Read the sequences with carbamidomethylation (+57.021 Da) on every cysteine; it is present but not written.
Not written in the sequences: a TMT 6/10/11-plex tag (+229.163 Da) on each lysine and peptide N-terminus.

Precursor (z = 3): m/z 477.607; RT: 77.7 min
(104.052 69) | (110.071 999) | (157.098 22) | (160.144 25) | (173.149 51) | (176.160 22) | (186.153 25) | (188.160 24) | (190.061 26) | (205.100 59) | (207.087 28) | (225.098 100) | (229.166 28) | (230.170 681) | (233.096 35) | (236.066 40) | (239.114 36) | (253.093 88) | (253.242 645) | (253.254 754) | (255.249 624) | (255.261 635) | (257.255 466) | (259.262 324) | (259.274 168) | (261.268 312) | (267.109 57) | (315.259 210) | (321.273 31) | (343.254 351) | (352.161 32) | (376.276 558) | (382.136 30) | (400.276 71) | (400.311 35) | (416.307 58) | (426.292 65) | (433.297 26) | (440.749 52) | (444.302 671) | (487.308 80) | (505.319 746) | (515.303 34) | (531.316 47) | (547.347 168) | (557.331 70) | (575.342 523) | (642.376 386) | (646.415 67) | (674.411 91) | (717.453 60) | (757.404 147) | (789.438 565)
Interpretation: ITMVDHEK
Probability: 99%
Modified residues: only the fixed ones
Molecular formula: C57[13C]8H109N13[15N]2O18S
Calculated monoisotopic mass: 1429.8005 Da
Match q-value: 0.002
Source protein: Ribosome-binding protein 1 (MGAL_10B058790, A0A8B6CZE9)
Organism: Mytilus galloprovincialis
Precursor neutral mass: 1429.799 Da
Stretches of unproven order: none
Identified fragments:
104.052: imm. M
110.071: imm. H
205.100: TM-CO internal
225.098: DH-CO internal
230.170: intact tag
233.096: TM internal
239.114: HE-CO internal
253.093: DH internal
267.109: HE internal
315.259: a1
343.254: b1
352.161: VDH internal
376.276: y1
382.136: DHE internal
416.307: a2
426.292: b2-H2O
444.302: b2
487.308: y2-H2O
505.319: y2
547.347: a3
557.331: b3-H2O
575.342: b3
642.376: y3
646.415: a4
674.411: b4
757.404: y4
789.438: b5

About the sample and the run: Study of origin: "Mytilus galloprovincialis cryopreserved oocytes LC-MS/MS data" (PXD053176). The sample is from Mytilus galloprovincialis. Conditions of this sample: material: oocytes; multiplexed conditions: seawater control, DMSO 1.5 M, ethylene glycol 1.5 M, each cryoprotectant with flash freezing or monitored slow freezing; fraction: 4. The protease here was trypsin. The spectra were recorded on LTQ Orbitrap Elite.